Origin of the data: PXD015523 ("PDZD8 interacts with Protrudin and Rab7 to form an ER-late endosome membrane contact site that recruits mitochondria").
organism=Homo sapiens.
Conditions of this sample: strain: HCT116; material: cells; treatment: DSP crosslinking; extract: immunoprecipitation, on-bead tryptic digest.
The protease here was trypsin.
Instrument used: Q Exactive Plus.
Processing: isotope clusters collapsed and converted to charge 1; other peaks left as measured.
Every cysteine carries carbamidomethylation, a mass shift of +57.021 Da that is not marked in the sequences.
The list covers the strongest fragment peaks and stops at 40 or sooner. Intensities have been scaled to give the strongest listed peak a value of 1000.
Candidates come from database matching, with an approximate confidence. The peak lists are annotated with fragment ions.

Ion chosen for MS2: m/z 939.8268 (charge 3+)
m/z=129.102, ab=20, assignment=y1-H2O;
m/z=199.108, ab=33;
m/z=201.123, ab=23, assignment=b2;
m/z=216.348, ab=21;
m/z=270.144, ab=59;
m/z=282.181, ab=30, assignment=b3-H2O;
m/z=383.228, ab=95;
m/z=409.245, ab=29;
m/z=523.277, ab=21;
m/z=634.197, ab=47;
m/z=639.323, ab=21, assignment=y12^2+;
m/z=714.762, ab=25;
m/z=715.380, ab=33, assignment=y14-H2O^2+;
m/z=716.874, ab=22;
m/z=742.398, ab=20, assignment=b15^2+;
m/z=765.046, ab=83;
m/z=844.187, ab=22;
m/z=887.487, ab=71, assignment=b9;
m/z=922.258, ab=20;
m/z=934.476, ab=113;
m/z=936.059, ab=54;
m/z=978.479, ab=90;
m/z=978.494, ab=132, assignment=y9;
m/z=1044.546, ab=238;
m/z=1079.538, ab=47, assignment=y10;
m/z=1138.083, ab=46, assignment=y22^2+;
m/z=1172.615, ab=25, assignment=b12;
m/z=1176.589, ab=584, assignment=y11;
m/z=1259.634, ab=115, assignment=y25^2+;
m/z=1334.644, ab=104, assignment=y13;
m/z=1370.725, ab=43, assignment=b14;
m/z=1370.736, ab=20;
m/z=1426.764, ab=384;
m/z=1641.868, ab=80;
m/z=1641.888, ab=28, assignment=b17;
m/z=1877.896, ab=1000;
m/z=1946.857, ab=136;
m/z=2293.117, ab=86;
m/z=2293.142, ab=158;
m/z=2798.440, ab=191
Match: LSVGSVTSRPSTPTLGTPTPQTMSVSTK
Match probability: 90%
Could also be: none found
Mods: none | Theoretical neutral mass: 2816.4590 Da | Error: -0.1 ppm | Share of listed intensity explained: 31% | From protein: Transcription initiation factor TFIID subunit 9 (TAF9, Q16594) | Location: 148-175 | Order not fixed by the main ion series: L1-S2, G4-V6, T7-R9, P10-T12, P13-T14, P20-K28